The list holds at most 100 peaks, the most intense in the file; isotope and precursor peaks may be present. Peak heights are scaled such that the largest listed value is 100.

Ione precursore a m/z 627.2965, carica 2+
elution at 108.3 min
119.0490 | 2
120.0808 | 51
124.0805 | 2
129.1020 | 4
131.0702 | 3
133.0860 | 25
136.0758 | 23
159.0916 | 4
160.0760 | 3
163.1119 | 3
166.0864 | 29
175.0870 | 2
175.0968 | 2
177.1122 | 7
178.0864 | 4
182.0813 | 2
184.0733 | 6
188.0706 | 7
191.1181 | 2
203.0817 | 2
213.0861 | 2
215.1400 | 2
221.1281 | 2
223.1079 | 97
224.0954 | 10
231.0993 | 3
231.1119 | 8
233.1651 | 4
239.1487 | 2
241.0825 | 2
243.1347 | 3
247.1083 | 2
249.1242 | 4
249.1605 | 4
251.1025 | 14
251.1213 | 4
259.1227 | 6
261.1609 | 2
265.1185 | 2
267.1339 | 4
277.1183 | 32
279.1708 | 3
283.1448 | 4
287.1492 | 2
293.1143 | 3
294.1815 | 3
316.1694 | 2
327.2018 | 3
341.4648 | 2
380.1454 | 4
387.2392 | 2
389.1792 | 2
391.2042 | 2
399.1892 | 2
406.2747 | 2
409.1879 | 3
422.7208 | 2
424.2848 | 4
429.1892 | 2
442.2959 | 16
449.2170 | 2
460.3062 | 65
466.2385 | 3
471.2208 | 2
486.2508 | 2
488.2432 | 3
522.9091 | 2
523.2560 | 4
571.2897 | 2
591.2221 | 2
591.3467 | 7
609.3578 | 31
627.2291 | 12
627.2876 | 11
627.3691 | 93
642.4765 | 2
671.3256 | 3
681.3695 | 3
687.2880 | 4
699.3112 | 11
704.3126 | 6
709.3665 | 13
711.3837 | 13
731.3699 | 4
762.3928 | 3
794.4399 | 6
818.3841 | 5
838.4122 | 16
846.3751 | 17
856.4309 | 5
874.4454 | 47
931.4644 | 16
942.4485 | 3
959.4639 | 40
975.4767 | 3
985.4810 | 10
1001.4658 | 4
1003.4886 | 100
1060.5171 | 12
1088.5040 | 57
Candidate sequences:
1) SYEYRFLEF	99%
PTMs: none
Chemical formula: C61H80N12O17
Theoretical neutral mass: 1252.5764 Da
Intensity explained: 55%
Source protein: Raftlin (RFTN1, Q14699)
Position in protein: 35-43
Fragment annotation:
- y1, 166.0864
- y5, 711.3837
- y6, 874.4454
- y7, 1003.4886
- b2, 251.1025
- b3, 380.1454
- b5, 699.3112
- b6, 846.3751
- b7, 959.4639
- b8, 1088.5040
- y2-H2O, 277.1183
- y6-H2O, 856.4309
- y7-H2O, 985.4810
- a2, 223.1079
- a6, 818.3841
- a7, 931.4644
- a8, 1060.5171
- internal-LE-CO, 215.1400
- internal-FL-CO, 233.1651
- internal-LE, 243.1347
- internal-FL, 261.1609
- internal-YE-CO, 265.1185
- internal-YE, 293.1143
- internal-EYR, 449.2170
- imm F, 120.0808
- imm Y, 136.0758

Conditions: Sample from Homo sapiens. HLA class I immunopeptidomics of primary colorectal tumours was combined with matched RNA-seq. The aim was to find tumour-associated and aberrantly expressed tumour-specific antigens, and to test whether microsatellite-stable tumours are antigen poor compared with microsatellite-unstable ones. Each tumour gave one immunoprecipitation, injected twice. Experimental condition: material: primary tumor tissue (sigmoid colon); clinical group: colon adenocarcinoma; extract: HLA class I peptides (W6/32 immunoprecipitation). The workflow contained no protease digestion step. MS/MS acquired on Orbitrap Ascend.